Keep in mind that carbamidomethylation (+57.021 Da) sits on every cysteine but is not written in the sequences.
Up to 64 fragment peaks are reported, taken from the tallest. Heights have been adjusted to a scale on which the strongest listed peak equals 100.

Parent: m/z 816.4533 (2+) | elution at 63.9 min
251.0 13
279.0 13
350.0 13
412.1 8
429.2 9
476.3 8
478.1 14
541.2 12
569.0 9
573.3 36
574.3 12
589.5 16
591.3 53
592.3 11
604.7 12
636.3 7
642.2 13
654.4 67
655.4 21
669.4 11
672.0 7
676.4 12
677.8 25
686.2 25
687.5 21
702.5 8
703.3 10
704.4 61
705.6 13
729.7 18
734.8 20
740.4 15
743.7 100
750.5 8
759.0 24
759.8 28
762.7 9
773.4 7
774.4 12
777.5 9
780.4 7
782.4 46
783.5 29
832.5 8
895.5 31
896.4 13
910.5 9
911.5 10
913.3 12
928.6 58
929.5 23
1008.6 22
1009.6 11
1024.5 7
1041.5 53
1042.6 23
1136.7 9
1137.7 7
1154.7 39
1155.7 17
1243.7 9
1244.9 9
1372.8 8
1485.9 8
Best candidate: DYAKLLKPKADELQ - confident
Mods: none
Formula: C74H122N18O23
Calculated mass: 1630.8930 Da
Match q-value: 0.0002
Neutral mass: 1630.892 Da
Order not fixed by the main ion series: K9-D11
Annotation: 251.0 -> a2; 279.0 -> b2; 350.0 -> b3; 569.0 -> y10-18^2; 573.3 -> b5-18; 591.3 -> b5; 592.3 -> b5 iso1; 642.2 -> y11^2; 676.4 -> a6; 703.3 -> y6; 704.4 -> b6; 705.6 -> b6 iso1; 743.7 -> b13^2; 759.0 -> y13^2; 832.5 -> b7; 910.5 -> y8-18; 911.5 -> b8-18 or y8-17; 928.6 -> y8; 1024.5 -> y9-17; 1041.5 -> y9; 1042.6 -> y9 iso1; 1154.7 -> y10; 1155.7 -> y10 iso1; 1243.7 -> b11; 1244.9 -> b11 iso1; 1372.8 -> b12; 1485.9 -> b13

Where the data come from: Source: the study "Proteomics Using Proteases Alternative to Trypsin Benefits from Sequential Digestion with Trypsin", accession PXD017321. The sample was taken from Schizosaccharomyces pombe OY26. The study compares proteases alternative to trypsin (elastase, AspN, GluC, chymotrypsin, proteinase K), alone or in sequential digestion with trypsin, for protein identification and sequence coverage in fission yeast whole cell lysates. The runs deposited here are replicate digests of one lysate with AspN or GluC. Conditions of this sample: strain: oy26; material: whole cell lysate; extract: in-gel digest with AspN. Proteins were digested with Asp-N. Fragmentation was carried out by CID, with LTQ Orbitrap Elite as the instrument. MS2 resolution: low (0.5 m/z tolerance).